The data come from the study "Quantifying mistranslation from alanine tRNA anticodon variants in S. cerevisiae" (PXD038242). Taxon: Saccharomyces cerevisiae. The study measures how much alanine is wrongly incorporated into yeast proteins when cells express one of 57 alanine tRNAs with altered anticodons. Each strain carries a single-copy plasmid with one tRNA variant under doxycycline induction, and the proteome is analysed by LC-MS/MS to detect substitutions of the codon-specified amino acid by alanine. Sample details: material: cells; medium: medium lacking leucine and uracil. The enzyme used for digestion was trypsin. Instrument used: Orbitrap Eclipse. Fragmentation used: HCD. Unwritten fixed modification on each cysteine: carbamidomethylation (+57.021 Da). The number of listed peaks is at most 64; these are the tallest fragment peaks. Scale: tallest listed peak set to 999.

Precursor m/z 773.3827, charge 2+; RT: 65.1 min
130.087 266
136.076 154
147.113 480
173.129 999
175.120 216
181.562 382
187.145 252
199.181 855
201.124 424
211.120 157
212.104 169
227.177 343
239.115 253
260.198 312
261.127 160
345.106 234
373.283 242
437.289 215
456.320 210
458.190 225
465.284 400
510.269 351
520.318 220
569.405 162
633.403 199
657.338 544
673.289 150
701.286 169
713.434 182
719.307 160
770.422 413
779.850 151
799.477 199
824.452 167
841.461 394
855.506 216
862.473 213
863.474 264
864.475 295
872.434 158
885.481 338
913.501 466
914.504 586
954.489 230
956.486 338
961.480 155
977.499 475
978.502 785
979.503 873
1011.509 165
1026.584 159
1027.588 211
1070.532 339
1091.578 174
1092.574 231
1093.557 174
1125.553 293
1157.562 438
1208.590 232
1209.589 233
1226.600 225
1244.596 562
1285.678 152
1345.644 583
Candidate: SITSSNDALFSFTR
Probability: 0.99
Competing matches: none
Mods: none | Calculated mass: 1544.7471 Da | Precursor mass error: +2.4 ppm | Explained intensity: 28% | Order not fixed by the main ion series: S1-I2, S11-T13
Annotated peaks: {"175.120": "y1 +R", "510.269": "y4 +SFT", "657.338": "y5 +F", "770.422": "y6 +L", "841.461": "y7 +A", "956.486": "y8 +D", "1070.532": "y9 +N", "1157.562": "y10 +S", "1244.596": "y11 +S", "1345.644": "y12 +T", "201.124": "b2 +SI", "173.129": "a2"}